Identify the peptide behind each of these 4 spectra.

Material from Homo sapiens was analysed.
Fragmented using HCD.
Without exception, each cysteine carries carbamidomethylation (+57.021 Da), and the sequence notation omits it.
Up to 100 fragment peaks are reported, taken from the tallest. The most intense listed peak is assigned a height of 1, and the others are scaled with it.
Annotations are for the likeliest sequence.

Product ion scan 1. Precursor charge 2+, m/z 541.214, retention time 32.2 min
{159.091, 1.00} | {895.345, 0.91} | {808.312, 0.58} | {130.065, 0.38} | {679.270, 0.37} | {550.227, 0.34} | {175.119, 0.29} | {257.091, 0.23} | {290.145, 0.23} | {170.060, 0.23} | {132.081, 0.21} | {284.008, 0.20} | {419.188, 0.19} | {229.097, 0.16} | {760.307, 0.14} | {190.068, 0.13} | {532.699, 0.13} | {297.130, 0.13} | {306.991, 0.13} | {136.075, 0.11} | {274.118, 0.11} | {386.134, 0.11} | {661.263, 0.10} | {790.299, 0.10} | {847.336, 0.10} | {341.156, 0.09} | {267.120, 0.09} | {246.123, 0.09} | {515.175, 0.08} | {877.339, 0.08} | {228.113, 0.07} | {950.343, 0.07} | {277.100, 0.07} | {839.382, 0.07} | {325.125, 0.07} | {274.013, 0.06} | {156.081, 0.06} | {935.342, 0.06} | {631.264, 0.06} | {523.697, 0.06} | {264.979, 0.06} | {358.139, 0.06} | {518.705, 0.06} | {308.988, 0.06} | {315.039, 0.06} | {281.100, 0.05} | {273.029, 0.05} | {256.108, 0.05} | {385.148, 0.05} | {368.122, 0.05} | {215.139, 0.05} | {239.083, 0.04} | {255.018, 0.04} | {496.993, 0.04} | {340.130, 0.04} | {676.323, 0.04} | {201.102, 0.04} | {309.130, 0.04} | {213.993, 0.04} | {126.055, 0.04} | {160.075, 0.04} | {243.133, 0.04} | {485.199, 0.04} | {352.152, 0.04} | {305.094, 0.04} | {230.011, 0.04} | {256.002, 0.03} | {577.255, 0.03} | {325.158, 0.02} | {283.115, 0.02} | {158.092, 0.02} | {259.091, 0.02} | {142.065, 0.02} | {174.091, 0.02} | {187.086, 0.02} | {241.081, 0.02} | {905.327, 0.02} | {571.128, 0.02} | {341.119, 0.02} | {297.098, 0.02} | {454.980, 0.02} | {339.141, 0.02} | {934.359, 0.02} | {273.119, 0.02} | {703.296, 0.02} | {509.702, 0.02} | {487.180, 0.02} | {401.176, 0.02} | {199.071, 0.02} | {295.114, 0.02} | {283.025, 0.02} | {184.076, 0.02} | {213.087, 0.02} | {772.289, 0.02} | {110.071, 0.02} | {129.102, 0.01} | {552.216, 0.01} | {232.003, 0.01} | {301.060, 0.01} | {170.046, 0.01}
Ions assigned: y1 175.119, y2 290.145, y3 419.188, y4 550.227, y5 679.270, y6 808.312, y7 895.345, b2 274.118, y1-NH3 158.092, y2-NH3 273.119, y3-H2O 401.176, y5-H2O 661.263, y6-H2O 790.299, y7-H2O 877.339, b2-H2O 256.108, b3-H2O 385.148, a2 246.123, parent-NH3(2+) 532.699, int EE-H2O 241.081, int EE 259.091, Imm-W 159.091
First choice: WSEEMEDR, 0.99
Mods: none
Chemical formula: C44H64N12O18S
Cleavages seen: 7 of 7

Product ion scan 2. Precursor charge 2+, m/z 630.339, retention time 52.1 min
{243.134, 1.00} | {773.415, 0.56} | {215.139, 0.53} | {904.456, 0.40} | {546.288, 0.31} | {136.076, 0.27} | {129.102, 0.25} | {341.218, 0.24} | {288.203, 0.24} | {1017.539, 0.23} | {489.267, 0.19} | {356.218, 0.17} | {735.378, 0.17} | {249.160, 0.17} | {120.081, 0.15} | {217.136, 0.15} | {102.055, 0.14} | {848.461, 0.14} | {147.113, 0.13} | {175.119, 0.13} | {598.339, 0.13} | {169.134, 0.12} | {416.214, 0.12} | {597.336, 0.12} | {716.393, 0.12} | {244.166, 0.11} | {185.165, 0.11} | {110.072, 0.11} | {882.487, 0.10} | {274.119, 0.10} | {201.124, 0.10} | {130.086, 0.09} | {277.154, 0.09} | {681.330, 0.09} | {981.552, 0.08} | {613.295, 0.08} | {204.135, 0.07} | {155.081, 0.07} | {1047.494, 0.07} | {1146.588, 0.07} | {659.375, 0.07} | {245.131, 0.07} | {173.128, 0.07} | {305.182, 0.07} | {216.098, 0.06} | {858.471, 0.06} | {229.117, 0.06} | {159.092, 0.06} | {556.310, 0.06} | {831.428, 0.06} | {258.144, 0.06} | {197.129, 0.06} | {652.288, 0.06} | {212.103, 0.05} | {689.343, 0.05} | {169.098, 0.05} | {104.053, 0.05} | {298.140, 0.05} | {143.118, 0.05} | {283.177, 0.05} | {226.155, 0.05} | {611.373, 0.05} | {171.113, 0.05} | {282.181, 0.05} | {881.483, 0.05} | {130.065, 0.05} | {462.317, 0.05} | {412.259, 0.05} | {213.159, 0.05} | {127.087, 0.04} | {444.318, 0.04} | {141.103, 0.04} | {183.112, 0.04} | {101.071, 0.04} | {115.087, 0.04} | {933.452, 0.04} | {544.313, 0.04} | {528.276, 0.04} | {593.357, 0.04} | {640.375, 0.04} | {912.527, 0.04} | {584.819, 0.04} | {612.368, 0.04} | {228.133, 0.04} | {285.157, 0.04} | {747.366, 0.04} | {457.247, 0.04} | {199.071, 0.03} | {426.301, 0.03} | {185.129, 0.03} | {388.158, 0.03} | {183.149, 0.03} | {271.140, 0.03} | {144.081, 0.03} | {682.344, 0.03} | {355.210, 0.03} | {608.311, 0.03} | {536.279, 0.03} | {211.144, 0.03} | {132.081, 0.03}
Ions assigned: y1 147.113, y2 204.135, y3 305.182, y5 489.267, y6 546.288, y7 659.375, y8 716.393, y9 773.415, y10 904.456, y11 1017.539, y12 1146.588, b2 243.134, b3 356.218, y1-H2O 129.102, y1-NH3 130.086, y6-H2O 528.276, a2 215.139, int GP-CO 127.087, int GL-CO 143.118, int GP 155.081, int GL 171.113, int IM-CO 217.136, int GGL 228.133, int IM 245.131, int GGLG 285.157, Imm-E 102.055, Imm-M 104.053
First choice: IEIMGGLGPSTGK, 0.99
Mods: none
Chemical formula: C54H94N14O18S
Cleavages seen: 11 of 12

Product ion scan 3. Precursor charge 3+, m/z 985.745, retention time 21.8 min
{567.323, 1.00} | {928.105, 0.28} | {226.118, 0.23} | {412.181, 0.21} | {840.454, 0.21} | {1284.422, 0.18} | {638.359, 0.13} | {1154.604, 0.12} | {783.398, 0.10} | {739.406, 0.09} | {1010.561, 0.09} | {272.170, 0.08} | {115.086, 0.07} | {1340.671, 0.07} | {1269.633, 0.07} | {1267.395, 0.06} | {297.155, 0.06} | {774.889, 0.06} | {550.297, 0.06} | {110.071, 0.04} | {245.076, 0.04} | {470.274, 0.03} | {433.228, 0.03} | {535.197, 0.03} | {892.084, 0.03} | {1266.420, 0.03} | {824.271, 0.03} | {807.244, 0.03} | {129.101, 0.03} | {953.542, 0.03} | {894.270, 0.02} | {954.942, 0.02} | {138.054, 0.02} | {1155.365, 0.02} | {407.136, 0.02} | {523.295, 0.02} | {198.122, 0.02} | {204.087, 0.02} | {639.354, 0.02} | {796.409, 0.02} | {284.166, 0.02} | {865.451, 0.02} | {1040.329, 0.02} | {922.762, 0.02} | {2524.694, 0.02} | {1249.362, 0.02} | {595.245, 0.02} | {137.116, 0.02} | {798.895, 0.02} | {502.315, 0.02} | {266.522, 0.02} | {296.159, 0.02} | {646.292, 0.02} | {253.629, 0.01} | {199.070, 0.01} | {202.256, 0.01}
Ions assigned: y2 272.170, y4 470.274, y5 567.323, y5(2+) 284.166, y6 638.359, y7 739.406, y8 840.454, y9 953.542, y10 1010.561, y12 1154.604, y13 1269.633, y14 1340.671, y16(2+) 783.398, y5-NH3 550.297, y16-NH3(2+) 774.889, int PQ-CO 198.122, int PQ 226.118, int ED 245.076, int PPT 296.159, int PQA 297.155, int PQAD 412.181
First choice: [Acetyl]-M[Oxidation]CYQCESEDEPQADGSGLTTAPPTPR, 0.90
Mods: acetylation on the N-terminus and oxidation on M1
Chemical formula: C119H183N33O49S3
Cleavages seen: 12 of 25

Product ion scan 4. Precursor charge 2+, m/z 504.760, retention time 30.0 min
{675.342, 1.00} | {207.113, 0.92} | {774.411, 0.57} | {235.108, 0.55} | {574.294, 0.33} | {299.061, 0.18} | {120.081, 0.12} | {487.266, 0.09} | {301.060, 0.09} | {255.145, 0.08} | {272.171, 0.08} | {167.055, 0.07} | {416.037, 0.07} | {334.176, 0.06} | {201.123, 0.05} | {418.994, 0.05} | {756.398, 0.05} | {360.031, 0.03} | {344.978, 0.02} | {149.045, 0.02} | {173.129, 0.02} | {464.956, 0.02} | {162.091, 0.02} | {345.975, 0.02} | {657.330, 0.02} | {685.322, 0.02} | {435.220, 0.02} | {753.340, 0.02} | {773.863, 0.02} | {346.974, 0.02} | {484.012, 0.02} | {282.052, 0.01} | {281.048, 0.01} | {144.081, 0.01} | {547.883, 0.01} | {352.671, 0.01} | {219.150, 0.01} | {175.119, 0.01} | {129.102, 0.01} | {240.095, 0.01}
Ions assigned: y1 175.119, y2 272.171, y4 487.266, y5 574.294, y6 675.342, y7 774.411, b2 235.108, b3 334.176, b4 435.220, y2-NH3 255.145, y6-H2O 657.330, y7-H2O 756.398, a2 207.113, int VT-CO 173.129, int VT 201.123, Imm-F 120.081
First choice: SFVTSTNPR, 0.99
Mods: none
Chemical formula: C43H69N13O15
Cleavages seen: 6 of 8